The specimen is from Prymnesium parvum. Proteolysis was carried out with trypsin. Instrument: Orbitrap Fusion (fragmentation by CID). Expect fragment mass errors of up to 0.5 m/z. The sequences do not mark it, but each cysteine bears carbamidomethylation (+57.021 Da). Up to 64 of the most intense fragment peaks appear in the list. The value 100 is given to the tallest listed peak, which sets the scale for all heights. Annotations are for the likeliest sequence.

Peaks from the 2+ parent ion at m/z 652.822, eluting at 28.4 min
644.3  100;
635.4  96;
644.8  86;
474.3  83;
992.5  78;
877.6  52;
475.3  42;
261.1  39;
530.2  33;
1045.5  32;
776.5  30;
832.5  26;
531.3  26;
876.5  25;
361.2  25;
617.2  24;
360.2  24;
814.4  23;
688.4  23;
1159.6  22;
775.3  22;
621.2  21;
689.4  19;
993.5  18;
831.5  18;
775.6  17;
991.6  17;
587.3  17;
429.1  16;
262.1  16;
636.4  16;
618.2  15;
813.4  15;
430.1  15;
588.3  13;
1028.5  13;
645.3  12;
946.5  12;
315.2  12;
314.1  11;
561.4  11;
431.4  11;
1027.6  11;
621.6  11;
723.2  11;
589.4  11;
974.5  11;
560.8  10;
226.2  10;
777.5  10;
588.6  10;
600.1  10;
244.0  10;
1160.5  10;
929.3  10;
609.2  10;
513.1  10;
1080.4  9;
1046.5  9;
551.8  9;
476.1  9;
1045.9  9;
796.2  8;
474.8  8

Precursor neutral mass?
The neutral mass is 1303.629 Da, from (m/z − 1.00728) × 2.

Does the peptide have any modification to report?
No modification to report.

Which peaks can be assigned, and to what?
644.8  precursor-NH3^2+
474.3  y4
261.1  y2
530.2  b6
876.5  y8
617.2  b7
360.2  y3
814.4  b9-NH3
688.4  y6
775.3  y7
831.5  b9
991.6  y9
587.3  y5
429.1  b5
813.4  b9-H2O
314.1  b4
600.1  b7-NH3
513.1  b6-NH3

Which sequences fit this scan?
GGAQDTSTLNVNK
Confidence: 99%

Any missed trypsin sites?
It has none.

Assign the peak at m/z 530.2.
m/z 530.2, ion b6, the first 6 residues (GGAQDT), charge 1+.

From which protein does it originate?
cGMP-dependent protein kinase (AB1Y20_012674, A0AB34ILH4), residues 251 to 263.

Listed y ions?
y2, y3, y4, y5, y6, y7, y8 and y9.